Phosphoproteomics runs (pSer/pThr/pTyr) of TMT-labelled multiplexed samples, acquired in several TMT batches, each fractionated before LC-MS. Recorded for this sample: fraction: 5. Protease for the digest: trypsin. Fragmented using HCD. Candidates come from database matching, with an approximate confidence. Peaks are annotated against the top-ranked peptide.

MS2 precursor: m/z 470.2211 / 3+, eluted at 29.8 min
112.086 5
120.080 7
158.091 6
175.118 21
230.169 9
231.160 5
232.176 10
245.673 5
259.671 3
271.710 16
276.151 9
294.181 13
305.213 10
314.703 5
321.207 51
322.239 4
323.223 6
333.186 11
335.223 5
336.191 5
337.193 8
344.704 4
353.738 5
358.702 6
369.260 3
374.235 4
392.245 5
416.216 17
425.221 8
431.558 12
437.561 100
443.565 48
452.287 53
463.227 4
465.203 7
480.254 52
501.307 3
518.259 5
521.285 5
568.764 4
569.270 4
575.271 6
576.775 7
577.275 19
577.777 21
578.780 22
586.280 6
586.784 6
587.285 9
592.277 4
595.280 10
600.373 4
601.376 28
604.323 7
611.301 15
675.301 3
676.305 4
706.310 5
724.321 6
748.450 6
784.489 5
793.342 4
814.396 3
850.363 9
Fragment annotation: 112.086: R-NH3 immonium, 120.080: F immonium, 158.091: y1-NH3, 175.118: y1, 231.160: b1++, 259.671: b2++, 294.181: b3-H3PO4++, 305.213: cleaved tag, 333.186: y3, 358.702: b4-H3PO4++, 416.216: b5-H3PO4++, 437.561: parent-H3PO4+++, 463.227: y4-NH3, 465.203: b5++, 480.254: y4, 501.307: b2-NH3, 518.259: b7-H3PO4++, 577.275: y5-H2O, 595.280: y5, 706.310: y6-H2O, 724.321: y6, 793.342: y7-H3PO4, 850.363: y8-H3PO4
Suggested sequence: (+304.21)-RGS(+79.97)EDFGTR
Estimated probability: 0.99
Not ruled out: -
Calculated monoisotopic mass: 1407.6468 Da
Error: -3.8 ppm
Intensity explained: 43%
Backbone bonds with an ion: 7 of 8
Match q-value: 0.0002
Order not fixed by the main ion series: G7-T8